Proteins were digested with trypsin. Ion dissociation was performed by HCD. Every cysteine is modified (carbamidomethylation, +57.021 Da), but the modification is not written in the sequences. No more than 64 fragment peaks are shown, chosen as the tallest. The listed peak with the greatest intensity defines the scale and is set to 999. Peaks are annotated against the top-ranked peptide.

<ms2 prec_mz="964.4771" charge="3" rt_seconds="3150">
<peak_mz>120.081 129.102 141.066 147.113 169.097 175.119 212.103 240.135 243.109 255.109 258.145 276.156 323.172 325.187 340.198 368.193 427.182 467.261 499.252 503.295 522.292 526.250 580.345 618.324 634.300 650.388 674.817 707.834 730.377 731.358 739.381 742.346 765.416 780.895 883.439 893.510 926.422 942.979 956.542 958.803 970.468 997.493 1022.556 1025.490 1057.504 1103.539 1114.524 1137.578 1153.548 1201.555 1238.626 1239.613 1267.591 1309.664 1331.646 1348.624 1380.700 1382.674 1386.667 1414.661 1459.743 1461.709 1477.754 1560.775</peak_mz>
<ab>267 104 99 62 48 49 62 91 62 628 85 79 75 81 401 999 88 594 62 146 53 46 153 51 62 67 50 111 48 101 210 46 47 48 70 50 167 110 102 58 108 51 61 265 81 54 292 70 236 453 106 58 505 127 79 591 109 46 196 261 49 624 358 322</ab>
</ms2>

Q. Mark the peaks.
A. 120.081 Imm-F; 129.102 y1-18; 147.113 y1; 240.135 internal-PAA; 258.145 y2-18; 276.156 y2; 427.182 b4; 522.292 y4; 526.250 b5; 634.300 b11^2+; 650.388 y5; 707.834 b12^2+; 730.377 y13-18^2+; 739.381 y13^2+; 765.416 y6; 893.510 y7; 926.422 b8; 958.803 parent-17^3+; 997.493 a9; 1022.556 y8; 1025.490 b9; 1137.578 y9; 1153.548 b10; 1238.626 y10; 1267.591 b11; 1309.664 y11; 1380.700 y12; 1386.667 a12; 1414.661 b12; 1459.743 y13-18; 1477.754 y13

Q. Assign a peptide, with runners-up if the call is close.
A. [-17.0265]-QISDVERDVQNFPAATDEKDKFVEK [near certain, 99%]

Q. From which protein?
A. Protein diaphanous homolog 1 (DIAPH1, O60610), residues 1065 to 1089.

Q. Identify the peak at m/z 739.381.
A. The ion y13^2+ gives the peak at m/z 739.381; it corresponds to the last 13 residues (PAATDEKDKFVEK), charge 2+.

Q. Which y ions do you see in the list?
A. y1, y2, y4, y5, y6, y7, y8, y9, y10, y11, y12 and y13.

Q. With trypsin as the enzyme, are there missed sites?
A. Uncut after R7, K19 and K21; total 3.